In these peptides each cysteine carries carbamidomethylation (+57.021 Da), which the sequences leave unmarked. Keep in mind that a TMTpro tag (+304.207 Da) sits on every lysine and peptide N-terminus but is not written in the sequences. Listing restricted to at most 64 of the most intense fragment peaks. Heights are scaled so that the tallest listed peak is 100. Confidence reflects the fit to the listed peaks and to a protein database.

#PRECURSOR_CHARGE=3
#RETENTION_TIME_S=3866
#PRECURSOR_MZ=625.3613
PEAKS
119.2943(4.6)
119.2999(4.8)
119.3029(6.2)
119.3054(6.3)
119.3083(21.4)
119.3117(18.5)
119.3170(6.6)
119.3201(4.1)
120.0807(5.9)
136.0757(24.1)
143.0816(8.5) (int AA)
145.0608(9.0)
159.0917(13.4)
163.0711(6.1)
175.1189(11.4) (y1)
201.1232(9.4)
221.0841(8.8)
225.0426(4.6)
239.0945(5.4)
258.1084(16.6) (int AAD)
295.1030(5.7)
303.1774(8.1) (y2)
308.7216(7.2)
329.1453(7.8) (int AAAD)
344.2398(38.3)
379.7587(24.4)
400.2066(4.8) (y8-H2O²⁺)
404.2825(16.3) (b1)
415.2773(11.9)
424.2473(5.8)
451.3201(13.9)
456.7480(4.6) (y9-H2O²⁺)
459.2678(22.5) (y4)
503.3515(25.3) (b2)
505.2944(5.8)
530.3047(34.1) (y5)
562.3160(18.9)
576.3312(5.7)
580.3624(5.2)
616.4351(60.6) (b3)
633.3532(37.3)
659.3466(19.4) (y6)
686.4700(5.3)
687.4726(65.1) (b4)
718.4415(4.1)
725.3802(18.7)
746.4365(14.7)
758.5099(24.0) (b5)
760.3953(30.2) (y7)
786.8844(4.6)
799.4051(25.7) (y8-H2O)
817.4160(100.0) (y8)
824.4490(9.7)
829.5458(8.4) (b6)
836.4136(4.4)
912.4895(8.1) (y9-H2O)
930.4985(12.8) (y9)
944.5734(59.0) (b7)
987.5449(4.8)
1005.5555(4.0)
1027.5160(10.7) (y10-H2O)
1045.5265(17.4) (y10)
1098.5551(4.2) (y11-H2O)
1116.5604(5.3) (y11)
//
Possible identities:
1) VVLAAADLGTEAGVQR: 99%
PTMs: only the fixed ones; Formula: C75[13C]7H141N21[15N]2O26; Share of listed intensity explained: 60%; Bonds covered: 14 of 15; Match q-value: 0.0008; Species: Mus musculus; Order taken from the database: G13-V14

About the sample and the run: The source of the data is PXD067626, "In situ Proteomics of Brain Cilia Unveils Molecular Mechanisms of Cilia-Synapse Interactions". This sample is of Mus musculus origin. The sample: extract: streptavidin-enriched biotinylated proteins. Digestion: trypsin. Precursors were fragmented using HCD.